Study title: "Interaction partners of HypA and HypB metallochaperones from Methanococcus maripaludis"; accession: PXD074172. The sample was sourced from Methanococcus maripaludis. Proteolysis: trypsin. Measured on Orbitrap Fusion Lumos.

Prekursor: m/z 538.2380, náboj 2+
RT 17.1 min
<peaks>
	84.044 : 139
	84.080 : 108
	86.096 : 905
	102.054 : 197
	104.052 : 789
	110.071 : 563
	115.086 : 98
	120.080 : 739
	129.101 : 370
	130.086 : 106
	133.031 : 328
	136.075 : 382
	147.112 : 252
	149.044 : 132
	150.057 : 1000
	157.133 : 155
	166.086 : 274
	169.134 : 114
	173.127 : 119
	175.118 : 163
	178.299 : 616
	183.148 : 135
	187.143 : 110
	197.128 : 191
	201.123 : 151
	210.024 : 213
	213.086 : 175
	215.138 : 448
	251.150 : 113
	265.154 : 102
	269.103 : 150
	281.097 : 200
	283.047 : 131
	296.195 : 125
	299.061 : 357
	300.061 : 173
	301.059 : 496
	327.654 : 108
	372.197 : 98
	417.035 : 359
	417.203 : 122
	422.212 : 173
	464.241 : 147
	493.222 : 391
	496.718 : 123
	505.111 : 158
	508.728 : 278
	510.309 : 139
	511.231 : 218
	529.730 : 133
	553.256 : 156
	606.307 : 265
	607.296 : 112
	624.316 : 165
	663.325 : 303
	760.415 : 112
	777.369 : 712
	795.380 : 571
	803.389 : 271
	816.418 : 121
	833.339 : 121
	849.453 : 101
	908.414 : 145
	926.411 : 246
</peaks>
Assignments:
m/z 84.044: E-H2O immonium
m/z 86.096: L/I immonium
m/z 102.054: a_1
m/z 104.052: M immonium
m/z 110.071: H immonium
m/z 150.057: y_1
m/z 215.138: a_2
m/z 251.150: int(HL)
m/z 269.103: int(MH)
m/z 281.097: y_2
m/z 422.212: int(HLGN)
m/z 493.222: b_4-H2O
m/z 511.231: b_4
m/z 529.730: prec-NH3²⁺
m/z 606.307: b_5-H2O
m/z 624.316: b_5
m/z 663.325: b_6-H2O
m/z 777.369: b_7-H2O
m/z 795.380: b_7
m/z 833.339: y_7
m/z 908.414: b_8-H2O
m/z 926.411: b_8
First choice: ELMHLGNMM, 99%
Modified residues: none; Theoretical neutral mass: 1074.4660 Da; Explained intensity: 48%; Backbone bonds with an ion: 5 of 8; Measured neutral mass: 1074.461 Da